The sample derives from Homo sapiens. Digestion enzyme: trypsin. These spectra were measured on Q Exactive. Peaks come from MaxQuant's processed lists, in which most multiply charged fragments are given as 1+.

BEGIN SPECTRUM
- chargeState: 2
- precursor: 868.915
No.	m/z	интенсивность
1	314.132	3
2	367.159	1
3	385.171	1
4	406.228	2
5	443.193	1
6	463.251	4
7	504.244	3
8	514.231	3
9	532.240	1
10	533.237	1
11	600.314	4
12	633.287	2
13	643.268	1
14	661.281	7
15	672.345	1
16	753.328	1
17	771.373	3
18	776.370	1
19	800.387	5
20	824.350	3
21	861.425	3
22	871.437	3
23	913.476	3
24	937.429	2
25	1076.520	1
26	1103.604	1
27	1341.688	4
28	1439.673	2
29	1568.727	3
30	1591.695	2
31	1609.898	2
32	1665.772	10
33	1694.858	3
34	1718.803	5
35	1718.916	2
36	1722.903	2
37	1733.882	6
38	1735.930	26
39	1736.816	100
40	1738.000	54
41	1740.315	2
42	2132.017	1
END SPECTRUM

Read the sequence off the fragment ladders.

Neutral precursor mass: 1735.815 Da, from m/z 868.915 at charge 2+.

y ladder as read from the C-terminus, with water plus a proton (19.018) as the base:
y(n) 406.228: +387.210 = unidentified residues
y(n) 463.251: +57.023 = G
y(n) 600.314: +137.063 = H
y(n) 800.387: +200.073 = perhaps A + E (order unknown)
y(n) 913.476: +113.089 = L/I
y(n) 1076.520: +163.044 = Y
y(n) 1439.673: +363.153 = unidentified residues
y(n) 1568.727: +129.054 = E
y(n) 1665.772: +97.045 = P
Beyond the last y ion, up to the whole peptide (MH+): 71.05 = A

b series | from N-terminus | start H+ (1.007):
b(n) 385.171: +384.164 = unidentified residues
b(n) 532.240: +147.069 = F
b(n) 661.281: +129.041 = E
b(n) 824.350: +163.069 = Y
b(n) 937.429: +113.079 = L/I

Across the two ladders, b 385.171 to the complement of y 1439.673: 87.01 = S

What the steps support is APESFEYL<gap 200.073>HG<gap 387.210>; they leave the rest open. Any L could be I.

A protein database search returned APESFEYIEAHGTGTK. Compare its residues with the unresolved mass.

The gap of 200.073 is EA, calculated 200.080.
The gap of 387.210 is TGTK, calculated 387.212.
Its calculated mass is 1735.805 Da, and the precursor gives 1735.815.

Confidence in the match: high, 99%
Peak annotations:
ion	m/z
y4+	406.23
y5+ +G	463.25
y6+ +H	600.31
y8+ +EA	800.39
y9+ +I	913.48
y10+ +Y	1076.52
y13+ +SFE	1439.67
y14+ +E	1568.73
y15+ +P	1665.77
b4+	385.17
b5+ +F	532.24
b6+ +E	661.28
b7+ +Y	824.35
b8+ +I	937.43
b4-H2O+	367.16
b5-H2O+	514.23
b6-H2O+	643.27
a5+	504.24
a6+	633.29
precursor+	1736.82